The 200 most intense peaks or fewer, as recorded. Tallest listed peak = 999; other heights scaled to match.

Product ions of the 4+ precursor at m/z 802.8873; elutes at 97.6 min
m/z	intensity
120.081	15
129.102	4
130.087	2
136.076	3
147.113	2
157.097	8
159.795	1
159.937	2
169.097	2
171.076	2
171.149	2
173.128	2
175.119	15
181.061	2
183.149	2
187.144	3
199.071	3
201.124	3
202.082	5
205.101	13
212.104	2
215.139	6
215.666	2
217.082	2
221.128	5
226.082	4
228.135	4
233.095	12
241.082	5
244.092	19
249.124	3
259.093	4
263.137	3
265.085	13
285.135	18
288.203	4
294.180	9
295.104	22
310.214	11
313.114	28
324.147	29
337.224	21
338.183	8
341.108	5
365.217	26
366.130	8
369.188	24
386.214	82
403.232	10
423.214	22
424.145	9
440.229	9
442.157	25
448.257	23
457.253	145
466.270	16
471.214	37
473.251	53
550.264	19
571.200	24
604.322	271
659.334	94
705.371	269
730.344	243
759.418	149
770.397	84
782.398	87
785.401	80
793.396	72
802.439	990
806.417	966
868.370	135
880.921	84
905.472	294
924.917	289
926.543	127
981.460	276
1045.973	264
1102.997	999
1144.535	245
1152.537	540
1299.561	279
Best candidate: NSQDPYHETLNPDSHLIENVVTTFAPNR - strong, 90%
Modified residues: none
Formula: C139H210N40O48
Theoretical neutral mass: 3207.5221 Da
Backbone bonds with an ion: 14 of 27
Protein's organism: Homo sapiens
Precursor neutral mass: 3207.520 Da
Residues the ladder does not order: N1-S2, Q3-N11, P12-H15, P26-N27
Annotation: {"120.081": "imm. F", "136.076": "imm. Y", "169.097": "internal-AP", "173.128": "internal-VT-CO", "175.119": "y1", "187.144": "internal-TL-CO", "201.124": "internal-VT", "202.082": "b2", "212.104": "internal-NP", "215.139": "internal-TL", "221.128": "internal-TF-CO", "228.135": "internal-LN", "244.092": "internal-QD", "249.124": "internal-TF", "313.114": "b3-NH3", "338.183": "internal-SHL", "369.188": "y3-NH3", "386.214": "y3", "440.229": "y4-NH3", "457.253": "y4", "550.264": "internal-PDSHL", "604.322": "y5", "705.371": "y6", "806.417": "y7", "868.370": "b15^2", "924.917": "b16^2", "981.460": "b17^2", "1045.973": "b18^2", "1102.997": "b19^2", "1152.537": "b20^2", "1299.561": "b11"}

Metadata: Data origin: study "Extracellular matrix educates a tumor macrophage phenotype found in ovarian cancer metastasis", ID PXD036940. Derived from Homo sapiens. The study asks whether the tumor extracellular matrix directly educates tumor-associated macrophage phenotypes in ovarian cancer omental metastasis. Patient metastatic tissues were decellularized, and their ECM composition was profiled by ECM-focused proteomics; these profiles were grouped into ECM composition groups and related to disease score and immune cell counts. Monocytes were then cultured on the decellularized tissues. Conditions of this sample: clinical group: ovarian cancer metastasis; extract: ECM enrichment, urea solubilization, trypsin digest. Proteolysis was carried out with trypsin. Instrument = Q Exactive.